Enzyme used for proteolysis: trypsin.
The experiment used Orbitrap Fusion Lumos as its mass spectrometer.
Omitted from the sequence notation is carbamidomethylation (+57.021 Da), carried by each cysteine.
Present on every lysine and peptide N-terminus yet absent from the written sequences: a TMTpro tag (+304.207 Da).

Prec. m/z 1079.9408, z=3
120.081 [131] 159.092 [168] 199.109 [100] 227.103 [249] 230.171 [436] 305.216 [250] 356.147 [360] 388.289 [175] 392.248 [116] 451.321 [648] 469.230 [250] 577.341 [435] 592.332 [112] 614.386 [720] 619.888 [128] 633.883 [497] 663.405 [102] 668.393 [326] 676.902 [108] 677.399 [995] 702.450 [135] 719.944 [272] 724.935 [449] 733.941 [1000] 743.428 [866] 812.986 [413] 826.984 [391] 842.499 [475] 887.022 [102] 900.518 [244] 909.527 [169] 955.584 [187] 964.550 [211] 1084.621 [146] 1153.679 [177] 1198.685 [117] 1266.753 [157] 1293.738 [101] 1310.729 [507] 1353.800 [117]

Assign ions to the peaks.
- 451.32: y1
- 614.39: y2
- 743.43: y3
- 842.50: y4
- 955.58: y5
- 1084.62: y6
- 1310.73: y8
- 392.25: b1
- 592.33: b3
- 1153.68: b5
- 577.34: b5++
- 1266.75: b6
- 633.88: b6++
- 1353.80: b7
- 677.40: b7++
- 733.94: b8++
- 826.98: b9++
- 900.52: b10++
- 964.55: b11++
- 668.39: b7-H2O++
- 724.94: b8-H2O++
- 199.11: internal PE-CO
- 227.10: internal PE
- 356.15: internal PEE
- 469.23: internal PEEL
- 120.08: immonium F
- 159.09: immonium W
- 305.22: intact tag

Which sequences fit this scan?
SAEKEISLWFQPEELVEYK
Assignment confidence: 99%
Could also be: -

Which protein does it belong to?
Nucleoside diphosphate kinase A (Nme1, P15532), residues 125 to 143.

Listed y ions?
y1, y2, y3, y4, y5, y6 and y8.